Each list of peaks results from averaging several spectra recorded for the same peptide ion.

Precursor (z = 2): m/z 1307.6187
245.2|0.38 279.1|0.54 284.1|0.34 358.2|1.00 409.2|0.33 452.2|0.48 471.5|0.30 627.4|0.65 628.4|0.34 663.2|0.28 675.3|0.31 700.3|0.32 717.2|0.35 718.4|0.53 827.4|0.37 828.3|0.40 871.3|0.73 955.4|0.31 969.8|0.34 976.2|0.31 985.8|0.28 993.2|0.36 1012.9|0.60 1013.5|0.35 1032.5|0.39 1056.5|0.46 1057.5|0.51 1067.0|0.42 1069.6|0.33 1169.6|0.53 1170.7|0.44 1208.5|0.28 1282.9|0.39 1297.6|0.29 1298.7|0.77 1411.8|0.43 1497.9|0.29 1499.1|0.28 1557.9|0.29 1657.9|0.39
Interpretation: DANGINSN(deam)ATSASLQLTQSIFDMSK (40%); or DANGIN(deam)SNATSASLQLTQSIFDMSK (40%)
Too few site-determining ions to place the modification firmly.
Protein's organism: Escherichia coli
Fragment annotation under the best match:
627.4 y5
827.4 y7
955.4 y8
1056.5 y9
1169.6 y10
1297.6 y11
1497.9 y13
828.3 y15++
358.2 b4
284.1 b3-NH3
1298.7 precursor-H2O++
628.4 y5 M+1
1170.7 y10 M+1

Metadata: Sample source (organism): Escherichia coli. The method of fragmentation was HCD. Fragment tolerance: 0.5 m/z.